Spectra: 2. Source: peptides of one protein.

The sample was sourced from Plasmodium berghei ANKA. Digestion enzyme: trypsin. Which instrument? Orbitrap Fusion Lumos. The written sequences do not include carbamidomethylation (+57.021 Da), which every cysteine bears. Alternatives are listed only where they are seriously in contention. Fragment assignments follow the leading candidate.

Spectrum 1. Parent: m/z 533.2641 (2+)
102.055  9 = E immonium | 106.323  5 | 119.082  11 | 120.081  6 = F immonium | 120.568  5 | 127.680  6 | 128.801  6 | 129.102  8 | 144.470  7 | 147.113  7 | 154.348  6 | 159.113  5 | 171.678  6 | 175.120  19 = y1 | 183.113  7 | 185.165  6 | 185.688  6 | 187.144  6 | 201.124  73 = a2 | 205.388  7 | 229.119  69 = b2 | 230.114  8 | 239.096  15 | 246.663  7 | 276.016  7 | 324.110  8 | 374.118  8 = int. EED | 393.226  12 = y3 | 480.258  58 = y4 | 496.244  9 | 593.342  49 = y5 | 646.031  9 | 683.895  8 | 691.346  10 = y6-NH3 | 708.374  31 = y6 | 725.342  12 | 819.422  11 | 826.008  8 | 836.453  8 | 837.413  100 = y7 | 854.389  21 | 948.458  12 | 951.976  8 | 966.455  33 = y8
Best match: VEEDISFAR
How sure: almost certain
Also possible: nothing close

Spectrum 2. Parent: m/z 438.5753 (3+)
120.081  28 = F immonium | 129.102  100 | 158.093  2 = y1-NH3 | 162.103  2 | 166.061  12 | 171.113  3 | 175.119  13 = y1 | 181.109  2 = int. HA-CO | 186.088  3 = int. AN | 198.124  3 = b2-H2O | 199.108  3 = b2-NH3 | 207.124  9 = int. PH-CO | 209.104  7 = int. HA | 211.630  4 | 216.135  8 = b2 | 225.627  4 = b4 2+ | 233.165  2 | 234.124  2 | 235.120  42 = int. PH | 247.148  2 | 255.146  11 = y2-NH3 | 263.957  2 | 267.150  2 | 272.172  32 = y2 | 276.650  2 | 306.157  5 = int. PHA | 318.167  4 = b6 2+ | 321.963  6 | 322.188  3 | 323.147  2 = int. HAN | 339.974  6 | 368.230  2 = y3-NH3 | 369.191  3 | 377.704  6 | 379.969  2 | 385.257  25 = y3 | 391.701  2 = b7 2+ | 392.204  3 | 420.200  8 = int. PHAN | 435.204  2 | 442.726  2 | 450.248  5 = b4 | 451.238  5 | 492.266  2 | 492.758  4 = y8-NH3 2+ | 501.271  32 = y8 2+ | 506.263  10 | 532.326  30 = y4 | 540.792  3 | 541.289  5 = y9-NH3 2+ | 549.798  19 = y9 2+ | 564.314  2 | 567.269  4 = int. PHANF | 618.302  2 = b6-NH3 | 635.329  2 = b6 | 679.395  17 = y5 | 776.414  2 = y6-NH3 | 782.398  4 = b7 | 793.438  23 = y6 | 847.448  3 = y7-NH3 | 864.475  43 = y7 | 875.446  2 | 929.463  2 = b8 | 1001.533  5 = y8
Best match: SKPHANFFLPR
How sure: almost certain
Also possible: nothing close

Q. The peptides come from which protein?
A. DNA-directed DNA polymerase (PBANKA_1129100, A0A509AL31).